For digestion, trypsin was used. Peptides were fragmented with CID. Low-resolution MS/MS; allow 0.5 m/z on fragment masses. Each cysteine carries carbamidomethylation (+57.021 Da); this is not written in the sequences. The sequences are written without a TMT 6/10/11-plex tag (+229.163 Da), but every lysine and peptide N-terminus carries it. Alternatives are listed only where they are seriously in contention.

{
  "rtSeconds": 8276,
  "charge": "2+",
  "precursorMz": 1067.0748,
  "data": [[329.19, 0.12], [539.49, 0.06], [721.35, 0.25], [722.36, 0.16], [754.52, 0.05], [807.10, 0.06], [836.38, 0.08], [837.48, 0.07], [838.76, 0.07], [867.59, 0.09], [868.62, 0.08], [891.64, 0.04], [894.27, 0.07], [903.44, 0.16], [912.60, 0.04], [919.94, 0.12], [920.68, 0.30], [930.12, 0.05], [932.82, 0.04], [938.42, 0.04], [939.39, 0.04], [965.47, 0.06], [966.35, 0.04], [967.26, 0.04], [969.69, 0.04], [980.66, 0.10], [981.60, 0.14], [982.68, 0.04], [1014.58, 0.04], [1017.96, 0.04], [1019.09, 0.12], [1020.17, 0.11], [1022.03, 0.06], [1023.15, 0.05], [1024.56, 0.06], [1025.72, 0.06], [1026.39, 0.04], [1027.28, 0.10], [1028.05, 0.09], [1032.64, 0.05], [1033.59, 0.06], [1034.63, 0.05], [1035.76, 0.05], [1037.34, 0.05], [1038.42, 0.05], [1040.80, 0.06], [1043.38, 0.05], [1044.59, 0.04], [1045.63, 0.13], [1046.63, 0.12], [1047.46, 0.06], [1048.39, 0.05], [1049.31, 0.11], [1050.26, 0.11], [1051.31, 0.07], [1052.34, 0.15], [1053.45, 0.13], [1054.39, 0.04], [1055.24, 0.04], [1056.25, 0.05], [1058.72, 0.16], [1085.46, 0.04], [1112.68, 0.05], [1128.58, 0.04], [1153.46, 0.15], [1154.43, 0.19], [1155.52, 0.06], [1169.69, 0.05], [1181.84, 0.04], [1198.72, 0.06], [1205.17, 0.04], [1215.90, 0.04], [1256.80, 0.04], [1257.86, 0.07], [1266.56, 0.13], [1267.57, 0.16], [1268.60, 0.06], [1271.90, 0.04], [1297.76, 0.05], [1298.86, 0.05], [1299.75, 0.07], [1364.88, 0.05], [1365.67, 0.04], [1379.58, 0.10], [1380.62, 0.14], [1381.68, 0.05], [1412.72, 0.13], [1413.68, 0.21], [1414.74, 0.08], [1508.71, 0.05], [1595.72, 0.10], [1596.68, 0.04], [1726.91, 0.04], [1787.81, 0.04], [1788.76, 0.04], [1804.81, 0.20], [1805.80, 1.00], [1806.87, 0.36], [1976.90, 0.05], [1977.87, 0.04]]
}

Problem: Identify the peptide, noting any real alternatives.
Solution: {"VPLSQLLTSEDMTVSQR": "99%"}

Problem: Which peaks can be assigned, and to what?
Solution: 329.19 is b1, 721.35 is y6, 836.38 is y7, 867.59 is b6, 903.44 is y16^2, 965.47 is y8, 966.35 is y8 iso1, 980.66 is b7, 1052.34 is y9, 1153.46 is y10, 1266.56 is y11, 1297.76 is b10, 1379.58 is y12, 1412.72 is b11, 1726.91 is b14-NH3, 1787.81 is y16-NH3, 1788.76 is y16-NH3 iso1, 1804.81 is y16

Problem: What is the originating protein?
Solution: Extended synaptotagmin-2 (ESYT2, A0FGR8), residues 618 to 634.

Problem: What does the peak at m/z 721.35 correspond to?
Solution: Peak at m/z 721.35, assigned y6: the last 6 residues (MTVSQR), charge 1+.

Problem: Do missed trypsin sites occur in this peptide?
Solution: Missed cleavages: none.

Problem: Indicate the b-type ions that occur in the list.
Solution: b1, b6, b7, b10 and b11.